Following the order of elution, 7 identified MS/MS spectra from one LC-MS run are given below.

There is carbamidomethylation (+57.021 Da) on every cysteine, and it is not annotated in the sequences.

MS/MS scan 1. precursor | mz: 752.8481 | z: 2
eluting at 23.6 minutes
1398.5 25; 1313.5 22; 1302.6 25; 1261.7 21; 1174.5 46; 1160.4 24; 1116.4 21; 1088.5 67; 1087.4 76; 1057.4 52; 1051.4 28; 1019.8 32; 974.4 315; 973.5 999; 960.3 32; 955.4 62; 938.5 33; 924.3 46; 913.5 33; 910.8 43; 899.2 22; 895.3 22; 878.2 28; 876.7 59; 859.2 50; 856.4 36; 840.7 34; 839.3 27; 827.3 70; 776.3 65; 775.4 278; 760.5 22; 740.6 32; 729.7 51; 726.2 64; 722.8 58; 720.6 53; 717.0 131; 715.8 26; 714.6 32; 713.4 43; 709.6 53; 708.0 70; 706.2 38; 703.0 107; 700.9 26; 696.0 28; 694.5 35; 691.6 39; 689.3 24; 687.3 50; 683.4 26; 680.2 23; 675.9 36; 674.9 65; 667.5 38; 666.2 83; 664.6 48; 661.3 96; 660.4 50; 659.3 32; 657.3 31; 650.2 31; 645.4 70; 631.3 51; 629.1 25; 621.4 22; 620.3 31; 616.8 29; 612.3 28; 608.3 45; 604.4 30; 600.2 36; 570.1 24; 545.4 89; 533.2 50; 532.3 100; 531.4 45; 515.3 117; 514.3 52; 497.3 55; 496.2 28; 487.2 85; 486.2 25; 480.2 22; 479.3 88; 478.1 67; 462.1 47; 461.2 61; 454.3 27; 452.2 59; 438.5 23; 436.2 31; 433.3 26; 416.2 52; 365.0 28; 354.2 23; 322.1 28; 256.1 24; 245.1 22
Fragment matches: y4 416.2, y5 +E 545.4, y6 +D 660.4, y7 +N[Deamidated] 775.4, y9 +PT 973.5, y9^2+ 487.2, y11 +SN 1174.5, y12 +S 1261.7, b6 532.3, b10 960.3, b12 +EA 1160.4, b6-H2O 514.3, b6-NH3 515.3, b7-NH3 612.3, b8-NH3 713.4, y7 isotope 776.3, y9 isotope 974.4
Best hit: VGSSSNPTN[Deamidated]DEAGIR [0.95]
Calculated mass: 1503.6801 Da; Observed mass: 1503.682 Da

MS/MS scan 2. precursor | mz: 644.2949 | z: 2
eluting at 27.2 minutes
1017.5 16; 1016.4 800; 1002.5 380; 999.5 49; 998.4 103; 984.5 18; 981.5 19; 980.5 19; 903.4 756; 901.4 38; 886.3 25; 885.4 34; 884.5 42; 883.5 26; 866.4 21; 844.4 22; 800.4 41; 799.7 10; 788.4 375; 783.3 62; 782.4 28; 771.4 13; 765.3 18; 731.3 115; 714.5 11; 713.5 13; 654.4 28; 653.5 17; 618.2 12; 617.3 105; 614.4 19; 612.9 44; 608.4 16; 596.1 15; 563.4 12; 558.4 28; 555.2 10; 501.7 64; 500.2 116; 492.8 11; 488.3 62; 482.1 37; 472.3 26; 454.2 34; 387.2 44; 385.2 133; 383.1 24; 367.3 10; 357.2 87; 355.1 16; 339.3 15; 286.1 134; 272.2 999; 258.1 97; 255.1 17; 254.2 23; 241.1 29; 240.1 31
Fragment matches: y2 +PR 272.2, y3 +D 387.2, y4 +T 488.3, y5 +E 617.3, y6 +N 731.3, y7 +G 788.4, y8 +D 903.4, y9 +V 1002.5, y9^2+ 501.7, y10^2+ +I 558.4, b3 +N[Deamidated]GI 286.1, b4 +V 385.2, b5 +D 500.2, b8 +GNE 800.4, b9 +T 901.4, b10 +D 1016.4, y2-H2O 254.2, b5-H2O 482.1, b7-NH3 654.4, b8-H2O 782.4, b8-NH3 783.3, b9-H2O 883.5, b9-NH3 884.5, b10-H2O 998.4, a3 258.1, a5 472.3, a4 or y6-H2O^2+ 357.2, y5 isotope 618.2, b10 isotope 1017.5
Best hit: N[Deamidated]GIVDGNETDPR [0.98]
Calculated mass: 1286.5739 Da; Observed mass: 1286.575 Da

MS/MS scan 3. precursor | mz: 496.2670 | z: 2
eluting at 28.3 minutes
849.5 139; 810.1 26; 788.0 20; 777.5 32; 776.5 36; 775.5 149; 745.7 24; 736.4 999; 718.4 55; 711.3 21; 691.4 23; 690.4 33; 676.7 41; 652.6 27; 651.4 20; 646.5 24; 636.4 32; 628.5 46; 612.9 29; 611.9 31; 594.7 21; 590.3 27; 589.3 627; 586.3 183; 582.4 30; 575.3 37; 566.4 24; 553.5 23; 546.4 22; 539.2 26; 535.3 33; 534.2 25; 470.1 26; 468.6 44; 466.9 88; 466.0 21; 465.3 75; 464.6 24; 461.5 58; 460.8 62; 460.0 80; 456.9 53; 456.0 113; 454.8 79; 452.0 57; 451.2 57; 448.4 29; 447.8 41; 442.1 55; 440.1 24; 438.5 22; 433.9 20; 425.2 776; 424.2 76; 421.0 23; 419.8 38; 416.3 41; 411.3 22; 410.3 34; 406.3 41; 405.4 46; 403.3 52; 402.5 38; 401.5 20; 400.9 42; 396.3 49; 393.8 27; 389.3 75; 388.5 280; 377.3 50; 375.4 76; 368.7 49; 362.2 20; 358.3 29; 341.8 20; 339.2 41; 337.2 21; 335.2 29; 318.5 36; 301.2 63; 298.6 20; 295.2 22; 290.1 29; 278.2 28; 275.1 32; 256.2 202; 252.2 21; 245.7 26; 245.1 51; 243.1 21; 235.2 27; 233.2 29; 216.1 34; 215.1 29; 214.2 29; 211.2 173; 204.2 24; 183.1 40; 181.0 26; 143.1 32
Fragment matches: y2 +GK 204.2, y6 589.3, y7 +F 736.4, y8 +I 849.5, y8^2+ 425.2, b2 +AA 143.1, b3 +I 256.2, b4 +F 403.3, b6 +N[Deamidated]G 575.3, y6 isotope 590.3
Best hit: AAIFN[Deamidated]GVNGK [0.90]
Calculated mass: 990.5134 Da; Observed mass: 990.519 Da

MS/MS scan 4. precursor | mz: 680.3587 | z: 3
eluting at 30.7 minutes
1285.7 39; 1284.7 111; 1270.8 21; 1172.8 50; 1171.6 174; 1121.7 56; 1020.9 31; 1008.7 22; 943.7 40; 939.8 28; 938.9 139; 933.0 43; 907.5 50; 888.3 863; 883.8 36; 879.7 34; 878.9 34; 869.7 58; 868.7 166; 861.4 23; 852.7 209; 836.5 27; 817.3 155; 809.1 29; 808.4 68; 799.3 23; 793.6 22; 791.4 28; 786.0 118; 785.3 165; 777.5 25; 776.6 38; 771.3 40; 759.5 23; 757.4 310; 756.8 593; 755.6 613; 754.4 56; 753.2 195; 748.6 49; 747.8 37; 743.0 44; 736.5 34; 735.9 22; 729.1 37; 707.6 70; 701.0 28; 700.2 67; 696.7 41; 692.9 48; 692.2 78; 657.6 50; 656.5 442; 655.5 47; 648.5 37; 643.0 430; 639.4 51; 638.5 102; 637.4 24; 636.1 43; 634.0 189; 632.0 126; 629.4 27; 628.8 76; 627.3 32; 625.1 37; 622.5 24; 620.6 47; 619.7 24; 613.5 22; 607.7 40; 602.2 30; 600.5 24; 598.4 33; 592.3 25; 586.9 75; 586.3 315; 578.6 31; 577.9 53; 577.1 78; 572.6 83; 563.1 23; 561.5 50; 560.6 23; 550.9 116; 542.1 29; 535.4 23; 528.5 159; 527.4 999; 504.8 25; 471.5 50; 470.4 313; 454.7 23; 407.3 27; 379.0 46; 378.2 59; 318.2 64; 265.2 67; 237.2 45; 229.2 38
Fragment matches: y4 470.4, y5 +G 527.4, y6 +Q[Deamidated] 656.5, y7 +V 755.6, y8 +I 868.7, y12^2+ 632.0, y14^2+ +LE 753.2, y15^2+ +Q 817.3, y16^2+ +A 852.7, y17^2+ +A 888.3, y18^2+ +T 938.9, b2 +YT 265.2, b4 +AA 407.3, b6 +QL 648.5, b10^2+ 550.9, b11 +A 1171.6, b11^2+ 586.3, b12 +I 1284.7, b12^2+ 643.0, b14^2+ +VQ[Deamidated] 756.8, b15^2+ +G 785.3, y6-H2O 638.5, b3-H2O 318.2, b7-H2O 759.5, b12-H2O^2+ 634.0, a2 237.2, y4 isotope 471.5, y5 isotope 528.5, y6 isotope 657.6, y8 isotope 869.7, b11 isotope 1172.8, b12 isotope 1285.7
Best hit: YTAAQLEGHEAIVQ[Deamidated]GPVVR [0.98]
Calculated mass: 2038.0484 Da; Observed mass: 2038.054 Da

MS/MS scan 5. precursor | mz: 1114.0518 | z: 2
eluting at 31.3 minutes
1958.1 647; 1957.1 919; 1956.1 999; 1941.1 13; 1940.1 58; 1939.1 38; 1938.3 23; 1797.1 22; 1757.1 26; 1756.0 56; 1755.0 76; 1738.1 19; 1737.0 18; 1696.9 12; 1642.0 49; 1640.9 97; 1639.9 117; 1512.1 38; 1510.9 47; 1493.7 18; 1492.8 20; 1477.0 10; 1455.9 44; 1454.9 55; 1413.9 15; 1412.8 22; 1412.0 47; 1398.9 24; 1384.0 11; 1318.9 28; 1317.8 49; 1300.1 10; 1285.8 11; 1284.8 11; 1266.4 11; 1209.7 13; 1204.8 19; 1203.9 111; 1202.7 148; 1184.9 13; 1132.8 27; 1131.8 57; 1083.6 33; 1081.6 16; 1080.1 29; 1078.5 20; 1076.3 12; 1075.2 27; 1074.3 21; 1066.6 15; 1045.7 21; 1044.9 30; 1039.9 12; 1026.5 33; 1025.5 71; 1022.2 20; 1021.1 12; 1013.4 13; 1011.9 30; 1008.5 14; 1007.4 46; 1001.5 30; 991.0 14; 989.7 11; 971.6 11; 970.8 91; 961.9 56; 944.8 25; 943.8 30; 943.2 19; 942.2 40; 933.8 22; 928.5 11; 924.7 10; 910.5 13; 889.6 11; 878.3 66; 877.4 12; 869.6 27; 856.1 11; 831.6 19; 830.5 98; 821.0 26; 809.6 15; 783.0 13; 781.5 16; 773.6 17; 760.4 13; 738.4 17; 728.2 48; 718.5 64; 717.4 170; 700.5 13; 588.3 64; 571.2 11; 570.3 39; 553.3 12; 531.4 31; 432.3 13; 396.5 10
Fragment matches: y3 +QER 432.3, y4 +V 531.4, y5 +W 717.4, y6 +I 830.5, y7 +L 943.8, y8 +T 1044.9, y9 +S 1131.8, y10 +A 1202.7, y11 +D 1317.8, y12 +H 1454.9, y14 +GQ 1639.9, y15 +N[Deamidated] 1755.0, y16^2+ +K 942.2, y17 +G 1940.1, y17^2+ 970.8, b5 588.3, b9 1025.5, b14 1510.9, b15 +W 1696.9, b5-H2O 570.3, b9-H2O 1007.4, b10-H2O 1078.5, b14-H2O 1492.8, b5-H2O isotope 571.2, y5 isotope 718.5, y6 isotope 831.6, b9 isotope 1026.5, y8 isotope 1045.7, y9 isotope 1132.8, y10 isotope 1203.9, y11 isotope 1318.9, y12 isotope 1455.9, b14 isotope 1512.1, y14 isotope 1640.9, y15 isotope 1756.0, y17 isotope 1941.1
Best hit: WTGKN[Deamidated]GQHDASTLIWVQER [0.95]
Calculated mass: 2226.0818 Da; Observed mass: 2226.089 Da

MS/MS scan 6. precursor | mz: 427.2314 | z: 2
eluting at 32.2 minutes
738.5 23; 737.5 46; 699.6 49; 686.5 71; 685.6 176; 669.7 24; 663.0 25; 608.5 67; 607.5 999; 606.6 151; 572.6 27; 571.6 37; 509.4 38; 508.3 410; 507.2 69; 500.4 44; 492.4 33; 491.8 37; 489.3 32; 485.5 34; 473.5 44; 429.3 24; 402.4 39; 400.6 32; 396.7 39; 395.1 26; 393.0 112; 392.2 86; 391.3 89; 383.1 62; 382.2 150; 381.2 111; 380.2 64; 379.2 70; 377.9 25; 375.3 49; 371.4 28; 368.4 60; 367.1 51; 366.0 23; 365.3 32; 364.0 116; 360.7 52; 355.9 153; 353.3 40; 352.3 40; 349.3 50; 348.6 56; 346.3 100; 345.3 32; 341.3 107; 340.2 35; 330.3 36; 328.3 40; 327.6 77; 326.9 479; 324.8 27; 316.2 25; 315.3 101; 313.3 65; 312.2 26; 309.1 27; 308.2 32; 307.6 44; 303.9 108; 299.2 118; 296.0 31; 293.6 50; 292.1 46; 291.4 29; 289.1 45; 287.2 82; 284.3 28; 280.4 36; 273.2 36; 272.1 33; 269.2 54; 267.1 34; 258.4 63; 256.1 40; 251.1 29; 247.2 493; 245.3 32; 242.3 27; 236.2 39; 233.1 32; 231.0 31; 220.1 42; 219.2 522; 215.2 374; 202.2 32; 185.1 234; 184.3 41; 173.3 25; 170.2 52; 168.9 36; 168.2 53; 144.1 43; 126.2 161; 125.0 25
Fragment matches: y4 508.3, y5 +V 607.5, b2 +VF 247.2, b3 +V 346.3, b3-H2O 328.3, a2 219.2, y4 isotope 509.4
Best hit: VFVN[Deamidated]FAR [0.95]
Calculated mass: 852.4494 Da; Observed mass: 852.448 Da

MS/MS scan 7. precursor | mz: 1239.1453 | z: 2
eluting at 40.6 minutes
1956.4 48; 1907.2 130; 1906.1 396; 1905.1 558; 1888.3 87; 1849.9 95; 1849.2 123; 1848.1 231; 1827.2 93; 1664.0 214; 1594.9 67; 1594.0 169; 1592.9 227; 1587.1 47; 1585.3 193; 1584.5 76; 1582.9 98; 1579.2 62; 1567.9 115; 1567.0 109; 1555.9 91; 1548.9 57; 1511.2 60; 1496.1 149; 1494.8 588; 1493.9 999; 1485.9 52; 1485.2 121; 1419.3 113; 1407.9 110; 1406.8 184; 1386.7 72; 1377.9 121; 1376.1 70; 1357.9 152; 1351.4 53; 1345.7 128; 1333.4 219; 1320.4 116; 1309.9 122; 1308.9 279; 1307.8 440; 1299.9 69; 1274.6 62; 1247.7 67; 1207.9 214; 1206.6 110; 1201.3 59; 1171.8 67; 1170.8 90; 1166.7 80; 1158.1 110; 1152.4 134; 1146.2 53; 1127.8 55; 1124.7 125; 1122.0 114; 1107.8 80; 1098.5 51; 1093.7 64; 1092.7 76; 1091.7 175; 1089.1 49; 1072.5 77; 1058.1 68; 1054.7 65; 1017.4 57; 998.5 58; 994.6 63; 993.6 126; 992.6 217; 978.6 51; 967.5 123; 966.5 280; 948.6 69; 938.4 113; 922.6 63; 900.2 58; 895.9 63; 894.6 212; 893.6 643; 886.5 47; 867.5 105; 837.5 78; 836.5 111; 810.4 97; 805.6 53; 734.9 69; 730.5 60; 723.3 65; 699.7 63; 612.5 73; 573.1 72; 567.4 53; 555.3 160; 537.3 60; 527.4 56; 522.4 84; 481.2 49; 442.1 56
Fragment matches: y4 522.4, y7 +NAE 836.5, y8 +G 893.6, y9 +V 992.6, y10 +V 1091.7, y11 +D 1206.6, y12 +T 1307.8, y13 +V 1406.8, y14 +S 1493.9, y15 +V 1592.9, y16 +A 1664.0, y18 +PS 1848.1, y19 +G 1905.1, b13 1170.8, b15 +TD 1386.7, b20 1827.2, b6-H2O 555.3, b7-H2O 612.5, b10-H2O 867.5, b11-H2O 966.5, y8 isotope 894.6, b11-H2O isotope 967.5, y9 isotope 993.6, y10 isotope 1092.7, b13 isotope 1171.8, y12 isotope 1308.9, y13 isotope 1407.9, y14 isotope 1494.8, y15 isotope 1594.0, y18 isotope 1849.2, y19 isotope 1906.1
Best hit: TEAGTIGPSAVSVTDVVGNAEVLYK [0.99]
Calculated mass: 2476.2697 Da; Observed mass: 2476.276 Da

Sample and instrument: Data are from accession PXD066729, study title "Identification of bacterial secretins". The study identifies the proteins forming slime-secreting nozzle structures in gliding myxobacteria and cyanobacteria. Nozzle-enriched fractions from cell envelopes of Myxococcus xanthus and several filamentous cyanobacteria were purified by density gradients and analysed by mass spectrometry to identify PilQ/GspD family secretins. Sample details: organism: Microcoleus autumnalis (Phormidium autumnale); material: cell envelope. Protein digestion was performed with trypsin. Instrument: LTQ Orbitrap Elite, CID. Expect fragment mass errors of up to 0.5 m/z.